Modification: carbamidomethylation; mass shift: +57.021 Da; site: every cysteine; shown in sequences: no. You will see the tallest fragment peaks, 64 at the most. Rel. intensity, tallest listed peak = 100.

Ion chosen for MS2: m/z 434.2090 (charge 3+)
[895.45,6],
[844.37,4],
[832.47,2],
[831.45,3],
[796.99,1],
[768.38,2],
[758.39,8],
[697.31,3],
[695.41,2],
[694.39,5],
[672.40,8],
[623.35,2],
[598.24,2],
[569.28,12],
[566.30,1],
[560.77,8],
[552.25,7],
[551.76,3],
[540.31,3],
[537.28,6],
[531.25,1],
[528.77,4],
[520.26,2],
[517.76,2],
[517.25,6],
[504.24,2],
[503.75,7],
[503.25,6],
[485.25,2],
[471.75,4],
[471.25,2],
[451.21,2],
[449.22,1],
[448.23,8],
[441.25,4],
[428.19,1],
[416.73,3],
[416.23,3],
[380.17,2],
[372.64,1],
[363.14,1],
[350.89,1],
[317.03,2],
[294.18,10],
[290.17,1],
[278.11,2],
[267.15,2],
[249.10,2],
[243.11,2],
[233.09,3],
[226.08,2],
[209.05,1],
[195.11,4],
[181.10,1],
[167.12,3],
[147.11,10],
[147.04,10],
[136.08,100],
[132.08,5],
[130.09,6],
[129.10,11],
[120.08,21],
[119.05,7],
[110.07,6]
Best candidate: YNQHAM[Oxidation]VFFK
Probability: 0.99
Other candidates: n/a
Mods: oxidation on M6 | Calculated mass: 1299.6070 Da | Bond coverage: 8 of 9 | Protein: Neutrophil gelatinase-associated lipocalin (LCN2, P80188) | Residues: 135-144 | Organism: Homo sapiens | Neutral mass: 1299.605 Da | Residues the ladder does not order: A5-M6
Interpreted peaks: {"H immonium": 110.07, "F immonium": 120.08, "y1-H2O": 129.10, "y1-NH3": 130.09, "Y immonium": 136.08, "y1": 147.11, "NQ internal": 243.11, "b2": 278.11, "y2": 294.18, "b6-NH3++": 372.64, "NQH internal": 380.17, "y3": 441.25, "y7++": 448.23, "y9-CH4SO++": 537.28, "y4": 540.31, "y9-NH3++": 560.77, "y9++": 569.28, "y5-CH4SO": 623.35, "y6-CH4SO": 694.39, "b6-CH4SO": 697.31, "y6": 758.39, "y7-CH4SO": 831.45, "y7": 895.45}

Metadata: The sample comes from Homo sapiens. Fragmentation = HCD.